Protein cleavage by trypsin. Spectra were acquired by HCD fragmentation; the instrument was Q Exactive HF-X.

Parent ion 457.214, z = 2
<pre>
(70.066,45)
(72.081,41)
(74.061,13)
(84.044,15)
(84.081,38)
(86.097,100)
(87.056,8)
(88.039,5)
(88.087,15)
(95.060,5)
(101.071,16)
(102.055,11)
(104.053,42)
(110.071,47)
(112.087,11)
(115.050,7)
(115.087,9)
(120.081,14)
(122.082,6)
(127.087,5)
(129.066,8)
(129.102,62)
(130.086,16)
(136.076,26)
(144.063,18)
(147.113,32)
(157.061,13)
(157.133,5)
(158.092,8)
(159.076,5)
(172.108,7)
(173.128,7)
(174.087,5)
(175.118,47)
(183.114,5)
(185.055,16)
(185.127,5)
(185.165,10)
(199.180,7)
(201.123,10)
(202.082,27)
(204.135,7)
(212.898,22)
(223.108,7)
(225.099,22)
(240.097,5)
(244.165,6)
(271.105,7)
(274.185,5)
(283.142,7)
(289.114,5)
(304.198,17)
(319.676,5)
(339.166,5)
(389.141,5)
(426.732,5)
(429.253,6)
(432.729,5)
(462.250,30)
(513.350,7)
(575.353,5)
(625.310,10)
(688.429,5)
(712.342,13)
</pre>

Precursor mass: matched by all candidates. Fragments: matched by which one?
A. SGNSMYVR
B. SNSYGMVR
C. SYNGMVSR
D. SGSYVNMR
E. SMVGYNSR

B, SNSYGMVR. b and y ions matched in the spectrum: 2 for A, 7 for B, 1 for C, 1 for D and 1 for E.

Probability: 98%
Fragment assignments: 175.12 y1, 274.19 y2, 462.25 y4, 625.31 y5, 712.34 y6, 202.08 b2, 289.11 b3, 158.09 y1-NH3, 185.06 b2-NH3, 271.11 b3-H2O, 174.09 a2, 72.08 Imm-V, 87.06 Imm-N, 104.05 Imm-M, 112.09 Imm-R-NH3, 136.08 Imm-Y